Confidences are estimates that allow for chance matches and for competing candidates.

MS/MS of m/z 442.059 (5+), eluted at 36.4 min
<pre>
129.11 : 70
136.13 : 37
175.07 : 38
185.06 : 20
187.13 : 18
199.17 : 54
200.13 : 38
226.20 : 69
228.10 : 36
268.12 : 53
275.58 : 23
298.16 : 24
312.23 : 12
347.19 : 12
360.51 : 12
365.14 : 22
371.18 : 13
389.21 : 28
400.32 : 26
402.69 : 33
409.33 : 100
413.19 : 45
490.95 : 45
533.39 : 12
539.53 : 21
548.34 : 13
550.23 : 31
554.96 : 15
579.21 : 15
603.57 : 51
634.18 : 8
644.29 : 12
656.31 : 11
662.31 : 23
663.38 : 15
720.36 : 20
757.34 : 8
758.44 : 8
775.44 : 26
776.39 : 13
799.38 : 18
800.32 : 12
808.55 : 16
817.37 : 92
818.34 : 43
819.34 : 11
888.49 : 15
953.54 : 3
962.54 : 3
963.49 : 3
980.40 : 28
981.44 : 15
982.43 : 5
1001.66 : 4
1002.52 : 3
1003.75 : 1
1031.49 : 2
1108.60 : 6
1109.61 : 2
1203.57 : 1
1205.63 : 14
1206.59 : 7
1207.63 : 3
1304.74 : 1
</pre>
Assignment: LLNIHPSLLPKYPGLHTHR
Match confidence: 0.99
Chemical formula: C103H164N30O24; Monoisotopic mass: 2205.2535 Da; Observed mass: 2205.259 Da; Order taken from the database: L1-H5, P6-S7, G14-L15
Peak assignments: immonium Y = 136.13; y1 = 175.07; a2 = 199.17; y4^2 = 275.58; y2 = 312.23; y10^3 = 402.69; y7^2 = 409.33; y3 = 413.19; y8^2 = 490.95; y14^3 = 539.53; y4 = 550.23; y9^2 = 554.96; y10^2 = 603.57; y6 = 720.36; b7-H2O = 757.34; b7-NH3 = 758.44; b7 = 775.44; b7+i = 776.39; y7-H2O or y14-H2O^2 = 799.38; y14^2 = 808.55; y7 = 817.37; y7+i = 818.34; b8 = 888.49; y8-H2O = 962.54; y8-NH3 = 963.49; y8 = 980.40; y8+i = 981.44; b9 = 1001.66; b9+i = 1002.52; y9 = 1108.60; y9+i = 1109.61; y10 = 1205.63; y10+i = 1206.59

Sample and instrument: Proteolysis was carried out with trypsin. For these measurements the instrument was Orbitrap Fusion and fragmentation was done by HCD. The fragment scans are low resolution (about ±0.5 m/z).